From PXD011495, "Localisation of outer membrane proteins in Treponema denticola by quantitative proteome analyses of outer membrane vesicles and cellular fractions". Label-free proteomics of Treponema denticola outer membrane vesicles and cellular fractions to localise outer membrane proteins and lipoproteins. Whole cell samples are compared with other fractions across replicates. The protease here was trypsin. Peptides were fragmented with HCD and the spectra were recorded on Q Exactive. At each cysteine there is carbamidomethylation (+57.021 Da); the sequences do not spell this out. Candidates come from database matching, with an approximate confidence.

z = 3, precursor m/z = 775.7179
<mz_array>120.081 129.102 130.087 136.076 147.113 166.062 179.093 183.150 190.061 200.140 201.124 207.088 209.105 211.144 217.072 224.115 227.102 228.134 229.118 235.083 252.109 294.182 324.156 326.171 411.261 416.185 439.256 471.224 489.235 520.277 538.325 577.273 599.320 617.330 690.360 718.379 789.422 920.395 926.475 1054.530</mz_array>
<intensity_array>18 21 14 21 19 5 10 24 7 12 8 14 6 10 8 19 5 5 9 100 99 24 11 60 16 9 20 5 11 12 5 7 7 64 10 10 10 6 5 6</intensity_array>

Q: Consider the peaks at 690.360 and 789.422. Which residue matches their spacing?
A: The gap equals 99.062 and corresponds to valine (V), which has a residue mass of 99.068.

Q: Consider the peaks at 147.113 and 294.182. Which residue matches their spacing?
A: The separation is 147.069, consistent with phenylalanine (F) at residue mass 147.068.

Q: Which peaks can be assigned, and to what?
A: 147.113 is y1; 294.182 is y2; 520.277 is y4; 617.330 is y5; 718.379 is y6; 926.475 is y8; 1054.530 is y10; 252.109 is b2; 577.273 is b5; 690.360 is b6; 789.422 is b7; 129.102 is y1-H2O; 130.087 is y1-NH3; 599.320 is y5-H2O; 235.083 is b2-NH3; 224.115 is a2; 183.150 is int PI-CO; 201.124 is int ID-CO; 209.105 is int AH; 211.144 is int PI; 227.102 is int PE; 229.118 is int ID; 324.156 is int PPE; 326.171 is int PID; 439.256 is int PIDI; 471.224 is int PPEF; 538.325 is int PIDIV; 120.081 is F immonium; 136.076 is Y immonium

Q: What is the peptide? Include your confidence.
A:
#1 NHPIDIVSTYMGAHATPPEFK (confidence 0.99)

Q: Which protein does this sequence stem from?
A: Imidazolonepropionase (hutI, Q73RN8), residues 162 to 182.

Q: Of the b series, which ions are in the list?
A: b2, b5, b6 and b7.

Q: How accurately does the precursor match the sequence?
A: The calculated m/z is 775.7159, so the error is +2.5 ppm.